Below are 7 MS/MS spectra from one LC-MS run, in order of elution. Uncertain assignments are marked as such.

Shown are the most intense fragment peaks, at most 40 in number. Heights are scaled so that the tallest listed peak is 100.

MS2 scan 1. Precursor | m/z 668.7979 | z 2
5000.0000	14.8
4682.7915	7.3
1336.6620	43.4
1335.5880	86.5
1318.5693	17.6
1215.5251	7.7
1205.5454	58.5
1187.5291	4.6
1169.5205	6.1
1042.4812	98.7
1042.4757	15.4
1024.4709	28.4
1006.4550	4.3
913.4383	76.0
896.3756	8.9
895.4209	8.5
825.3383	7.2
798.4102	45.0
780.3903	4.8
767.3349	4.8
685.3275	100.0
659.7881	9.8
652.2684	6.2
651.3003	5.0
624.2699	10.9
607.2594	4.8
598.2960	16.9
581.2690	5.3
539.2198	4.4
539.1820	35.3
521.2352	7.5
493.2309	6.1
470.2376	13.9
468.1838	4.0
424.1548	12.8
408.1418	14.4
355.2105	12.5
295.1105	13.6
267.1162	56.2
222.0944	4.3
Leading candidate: MYEDISQDHAK (prob. 0.99)
Formula: C56H85N15O21S
Theoretical neutral mass: 1335.5765 Da
Marked peaks: a2+ at 267.1162, b2+ at 295.1105, y3+ at 355.2105, YED internal at 408.1418, b3+ at 424.1548, SQDH internal at 468.1838, y4+ at 470.2376, b4+ at 539.1820, y5-NH3+ at 581.2690, y5+ at 598.2960, a5+ at 624.2699, b5+ at 652.2684, parent-H2O++ at 659.7881, y6+ at 685.3275, y7+ at 798.4102, y8-H2O+ at 895.4209, y8+ at 913.4383, y9-H2O+ at 1024.4709, y9+ at 1042.4812, y10-H2O+ at 1187.5291, y10+ at 1205.5454

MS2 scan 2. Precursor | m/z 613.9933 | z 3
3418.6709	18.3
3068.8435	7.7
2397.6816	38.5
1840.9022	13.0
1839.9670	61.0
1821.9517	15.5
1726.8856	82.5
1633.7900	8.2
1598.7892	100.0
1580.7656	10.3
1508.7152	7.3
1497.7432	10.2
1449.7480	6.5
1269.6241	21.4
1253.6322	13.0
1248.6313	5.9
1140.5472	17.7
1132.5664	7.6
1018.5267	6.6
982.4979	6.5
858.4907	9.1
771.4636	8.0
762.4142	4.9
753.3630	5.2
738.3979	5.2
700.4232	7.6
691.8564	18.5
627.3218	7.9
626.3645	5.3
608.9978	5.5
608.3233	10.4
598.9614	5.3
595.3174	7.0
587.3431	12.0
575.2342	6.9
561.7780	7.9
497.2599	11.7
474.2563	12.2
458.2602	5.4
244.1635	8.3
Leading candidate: IKTDIHNC(+57.02)SALITEPK (prob. 0.99)
Formula: C79H134N22O26S
Theoretical neutral mass: 1838.9560 Da
Marked peaks: y2+ at 244.1635, b4+ at 458.2602, y4+ at 474.2563, b10-H2O++ at 561.7780, y5+ at 587.3431, parent-NH3+++ at 608.3233, b11++ at 627.3218, y12++ at 691.8564, y6+ at 700.4232, y7+ at 771.4636, y8+ at 858.4907, y9+ at 1018.5267, y10+ at 1132.5664, b10+ at 1140.5472, b11+ at 1253.6322, y11+ at 1269.6241, b13-H2O+ at 1449.7480, y13+ at 1497.7432, y14-H2O+ at 1580.7656, y14+ at 1598.7892, y15+ at 1726.8856, parent+ at 1839.9670

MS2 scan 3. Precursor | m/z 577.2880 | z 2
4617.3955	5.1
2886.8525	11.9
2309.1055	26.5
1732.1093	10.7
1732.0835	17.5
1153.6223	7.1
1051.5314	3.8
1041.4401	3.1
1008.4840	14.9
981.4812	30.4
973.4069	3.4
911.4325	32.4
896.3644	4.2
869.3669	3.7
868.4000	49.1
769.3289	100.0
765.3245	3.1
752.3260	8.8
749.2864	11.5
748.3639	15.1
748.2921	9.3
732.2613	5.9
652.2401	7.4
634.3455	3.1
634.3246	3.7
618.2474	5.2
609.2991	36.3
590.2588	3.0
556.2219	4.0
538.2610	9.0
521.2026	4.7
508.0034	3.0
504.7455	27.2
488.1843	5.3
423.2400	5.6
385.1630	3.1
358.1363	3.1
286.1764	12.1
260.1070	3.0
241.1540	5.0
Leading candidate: TALVC(+57.02)ADTFR (prob. 0.99)
Formula: C49H80N14O16S
Theoretical neutral mass: 1152.5597 Da
Marked peaks: VC(+57.02) internal at 260.1070, b3+ at 286.1764, y4+ at 538.2610, y5+ at 609.2991, y6+ at 769.3289, y7+ at 868.4000, y8+ at 981.4812

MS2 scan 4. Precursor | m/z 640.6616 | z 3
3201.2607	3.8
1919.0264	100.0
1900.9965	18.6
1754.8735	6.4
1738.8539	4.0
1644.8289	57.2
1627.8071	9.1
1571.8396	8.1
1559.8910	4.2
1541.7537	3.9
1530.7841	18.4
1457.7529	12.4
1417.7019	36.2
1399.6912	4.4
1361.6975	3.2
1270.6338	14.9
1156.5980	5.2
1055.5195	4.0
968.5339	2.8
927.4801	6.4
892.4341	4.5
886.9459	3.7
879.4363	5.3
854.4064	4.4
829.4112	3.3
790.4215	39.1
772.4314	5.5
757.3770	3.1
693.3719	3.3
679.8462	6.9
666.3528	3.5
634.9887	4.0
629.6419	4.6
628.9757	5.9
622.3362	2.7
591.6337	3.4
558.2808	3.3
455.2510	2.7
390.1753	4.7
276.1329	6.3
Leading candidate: FQNIFNTQHPAFDGKR (prob. 0.99)
Formula: C87H126N26O24
Theoretical neutral mass: 1918.9438 Da
Marked peaks: b2+ at 276.1329, b3+ at 390.1753, y15+++ at 591.6337, y5+ at 622.3362, parent-NH3+++ at 634.9887, y6+ at 693.3719, y13-NH3++ at 757.3770, y7+ at 790.4215, y15++ at 886.9459, y8+ at 927.4801, y10+ at 1156.5980, y11+ at 1270.6338, y12-H2O+ at 1399.6912, y12+ at 1417.7019, y13+ at 1530.7841, y14-NH3+ at 1627.8071, y14+ at 1644.8289, y15-H2O+ at 1754.8735

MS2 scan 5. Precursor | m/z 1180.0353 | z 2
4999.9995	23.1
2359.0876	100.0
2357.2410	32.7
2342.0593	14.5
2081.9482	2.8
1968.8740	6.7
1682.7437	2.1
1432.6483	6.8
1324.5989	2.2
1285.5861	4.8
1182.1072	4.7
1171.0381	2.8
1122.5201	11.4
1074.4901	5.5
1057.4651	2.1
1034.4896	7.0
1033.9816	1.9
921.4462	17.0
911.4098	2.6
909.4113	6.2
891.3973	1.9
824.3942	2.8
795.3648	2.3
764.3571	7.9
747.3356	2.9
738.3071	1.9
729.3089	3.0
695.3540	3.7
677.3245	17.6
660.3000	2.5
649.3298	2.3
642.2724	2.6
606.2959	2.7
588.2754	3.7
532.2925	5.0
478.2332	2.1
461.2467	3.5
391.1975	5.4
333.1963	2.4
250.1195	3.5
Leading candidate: NYLSQASYFYSNPEYAQWK (prob. 0.99)
Formula: C111H147N25O33
Theoretical neutral mass: 2358.0593 Da
Marked peaks: a2+ at 250.1195, y2+ at 333.1963, b3+ at 391.1975, y3+ at 461.2467, b4+ at 478.2332, y4+ at 532.2925, b5-H2O+ at 588.2754, b5+ at 606.2959, a6+ at 649.3298, b6-NH3+ at 660.3000, b6+ at 677.3245, y5+ at 695.3540, b7-NH3+ at 747.3356, b7+ at 764.3571, y6+ at 824.3942, b8-H2O+ at 909.4113, y7+ at 921.4462, b9-NH3+ at 1057.4651, b9+ at 1074.4901, y9+ at 1122.5201, parent-H2O++ at 1171.0381, y10+ at 1285.5861, b11+ at 1324.5989, y11+ at 1432.6483, y13+ at 1682.7437, y16+ at 1968.8740, y17+ at 2081.9482

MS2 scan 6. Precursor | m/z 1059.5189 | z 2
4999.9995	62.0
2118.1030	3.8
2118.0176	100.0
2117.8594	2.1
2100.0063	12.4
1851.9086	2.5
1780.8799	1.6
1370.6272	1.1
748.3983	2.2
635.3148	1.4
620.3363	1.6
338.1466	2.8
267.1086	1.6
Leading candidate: EHAPSIIFMDEIDSIGSTR (prob. 0.90)
Formula: C91H144N24O32S
Theoretical neutral mass: 2117.0099 Da
Marked peaks: b2+ at 267.1086, b3+ at 338.1466, y6+ at 620.3363, b6+ at 635.3148, b7+ at 748.3983, y12+ at 1370.6272, y16+ at 1780.8799, y17+ at 1851.9086, parent+ at 2118.0176

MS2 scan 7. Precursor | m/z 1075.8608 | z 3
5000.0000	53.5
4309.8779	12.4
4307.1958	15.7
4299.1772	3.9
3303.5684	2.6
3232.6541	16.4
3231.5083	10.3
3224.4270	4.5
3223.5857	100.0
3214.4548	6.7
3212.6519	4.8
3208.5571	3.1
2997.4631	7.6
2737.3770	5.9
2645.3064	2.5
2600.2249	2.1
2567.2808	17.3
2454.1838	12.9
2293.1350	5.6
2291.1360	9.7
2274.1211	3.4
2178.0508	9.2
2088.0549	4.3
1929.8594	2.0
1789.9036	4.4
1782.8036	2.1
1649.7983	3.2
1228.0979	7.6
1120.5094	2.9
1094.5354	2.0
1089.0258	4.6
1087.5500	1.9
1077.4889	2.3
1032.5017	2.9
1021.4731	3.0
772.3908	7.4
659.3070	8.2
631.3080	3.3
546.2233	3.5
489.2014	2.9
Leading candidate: VEMEGILYLDC(+57.02)IGRPVELWEIDLFC(+57.02)R (prob. 0.45); else IDMEGILYLDC(+57.02)IGRPVELWEIDLFC(+57.02)R (prob. 0.40)
Another sequence also explains some of the peaks.
Marked peaks for the first candidate: b4+ at 489.2014, b5+ at 546.2233, a6+ at 631.3080, b6+ at 659.3070, b7+ at 772.3908, b14+ at 1649.7983, y14+ at 1789.9036, b18+ at 2088.0549, y17+ at 2178.0508, b19+ at 2274.1211, y18+ at 2291.1360, y19+ at 2454.1838, y20+ at 2567.2808, y22+ at 2737.3770, y24+ at 2997.4631

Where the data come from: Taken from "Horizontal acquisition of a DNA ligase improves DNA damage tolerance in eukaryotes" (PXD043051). Organism of origin: Adineta vaga. Sample details: material: whole animal soluble protein extract. The peptides come from proteins digested with trypsin. For these measurements the instrument was timsTOF Pro.